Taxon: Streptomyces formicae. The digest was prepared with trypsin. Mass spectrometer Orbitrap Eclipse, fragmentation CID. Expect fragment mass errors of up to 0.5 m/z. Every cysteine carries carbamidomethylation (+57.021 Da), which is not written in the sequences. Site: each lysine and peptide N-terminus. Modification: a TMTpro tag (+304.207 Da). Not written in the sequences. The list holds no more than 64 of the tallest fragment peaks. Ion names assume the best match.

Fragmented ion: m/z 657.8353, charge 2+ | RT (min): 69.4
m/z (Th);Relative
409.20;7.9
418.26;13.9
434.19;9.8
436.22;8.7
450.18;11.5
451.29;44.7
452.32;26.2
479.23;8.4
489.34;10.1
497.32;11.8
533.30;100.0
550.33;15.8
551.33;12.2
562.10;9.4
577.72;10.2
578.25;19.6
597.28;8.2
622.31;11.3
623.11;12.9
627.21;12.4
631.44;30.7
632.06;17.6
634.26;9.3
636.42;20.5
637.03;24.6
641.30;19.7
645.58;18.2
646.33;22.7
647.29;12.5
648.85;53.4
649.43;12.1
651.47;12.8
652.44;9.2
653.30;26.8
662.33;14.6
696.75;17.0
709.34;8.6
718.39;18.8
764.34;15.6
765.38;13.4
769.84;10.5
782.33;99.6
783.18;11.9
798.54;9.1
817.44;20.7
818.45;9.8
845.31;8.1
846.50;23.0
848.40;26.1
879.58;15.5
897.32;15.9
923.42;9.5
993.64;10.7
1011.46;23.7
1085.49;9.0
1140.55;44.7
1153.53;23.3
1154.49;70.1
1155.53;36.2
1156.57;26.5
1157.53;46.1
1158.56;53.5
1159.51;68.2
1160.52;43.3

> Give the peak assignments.
533.30 b2 | 782.33 y5 | 648.85 precursor-H2O²⁺ | 1140.55 b6 | 653.30 y4 | 848.40 b4 | 1011.46 b5 | 897.32 y6 | 764.34 y5-H2O | 662.33 b3 | 418.26 b1 | 783.18 y5 isotope | 450.18 y3-NH3 | 634.26 a3

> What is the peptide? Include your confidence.
LDEWYER
Assignment confidence: confident